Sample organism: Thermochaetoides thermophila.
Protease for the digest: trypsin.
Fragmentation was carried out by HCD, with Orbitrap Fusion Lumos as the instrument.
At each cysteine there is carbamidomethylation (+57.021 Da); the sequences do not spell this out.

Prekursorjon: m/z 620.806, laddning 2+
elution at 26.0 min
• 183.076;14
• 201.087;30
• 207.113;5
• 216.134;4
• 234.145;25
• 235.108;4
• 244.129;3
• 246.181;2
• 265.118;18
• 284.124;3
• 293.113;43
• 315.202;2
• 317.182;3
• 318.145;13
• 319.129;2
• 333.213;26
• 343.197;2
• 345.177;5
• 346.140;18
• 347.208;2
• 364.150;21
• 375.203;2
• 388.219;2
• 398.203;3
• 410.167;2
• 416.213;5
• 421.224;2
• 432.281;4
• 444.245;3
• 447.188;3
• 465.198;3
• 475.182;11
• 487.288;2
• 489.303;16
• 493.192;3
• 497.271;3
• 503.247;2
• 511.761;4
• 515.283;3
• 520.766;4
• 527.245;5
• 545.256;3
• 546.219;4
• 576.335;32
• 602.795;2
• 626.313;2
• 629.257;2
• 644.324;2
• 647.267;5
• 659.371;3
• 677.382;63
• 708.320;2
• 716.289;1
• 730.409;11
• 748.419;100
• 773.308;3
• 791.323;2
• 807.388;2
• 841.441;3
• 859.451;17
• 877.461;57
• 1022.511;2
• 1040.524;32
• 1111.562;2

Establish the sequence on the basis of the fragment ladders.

The neutral mass is 1239.597 Da for the 2+ precursor at m/z 620.806.

In the y series, reading runs from the C-terminus and begins at water plus a proton (19.018):
y2 234.145: +215.127 = a mass that would fit K + S
y3 333.213: +99.068 = V
y4 432.281: +99.068 = V
y5 489.303: +57.022 = G
y6 576.335: +87.032 = S
y7 677.382: +101.047 = T
y8 748.419: +71.037 = A
y9 877.461: +129.042 = E
y10 1040.524: +163.063 = Y
y11 1111.562: +71.038 = A
Subtract the last y ion from the whole peptide (MH+): 129.04 = E

b ions: N-terminus first, starting mass one proton (1.007):
b2 201.087: +200.080 = a mass that would fit A + E
b3 364.150: +163.063 = Y
b4 493.192: +129.042 = E

What the steps support is EAYEATSGVV<gap 215.127>; they leave the rest open.

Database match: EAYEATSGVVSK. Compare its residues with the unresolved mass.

Gap 215.127 -> SK (215.127)
Peptide mass: 1239.598 Da (calculated).

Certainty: 0.99
Explained peaks: 183.076 -> b2-H2O, 201.087 -> b2, 207.113 -> int AY-CO, 216.134 -> y2-H2O, 234.145 -> y2, 235.108 -> int AY, 244.129 -> int SGV, 265.118 -> int YE-CO, 293.113 -> int YE, 315.202 -> y3-H2O, 333.213 -> y3, 343.197 -> int SGVV, 345.177 -> int TSGV, 346.140 -> b3-H2O, 364.150 -> b3, 432.281 -> y4, 465.198 -> a4, 475.182 -> b4-H2O, 489.303 -> y5, 493.192 -> b4, 511.761 -> y10-H2O++, 520.766 -> y10++, 546.219 -> b5-H2O, 576.335 -> y6, 647.267 -> b6-H2O, 659.371 -> y7-H2O, 677.382 -> y7, 730.409 -> y8-H2O, 748.419 -> y8, 791.323 -> b8-H2O, 859.451 -> y9-H2O, 877.461 -> y9, 1022.511 -> y10-H2O, 1040.524 -> y10, 1111.562 -> y11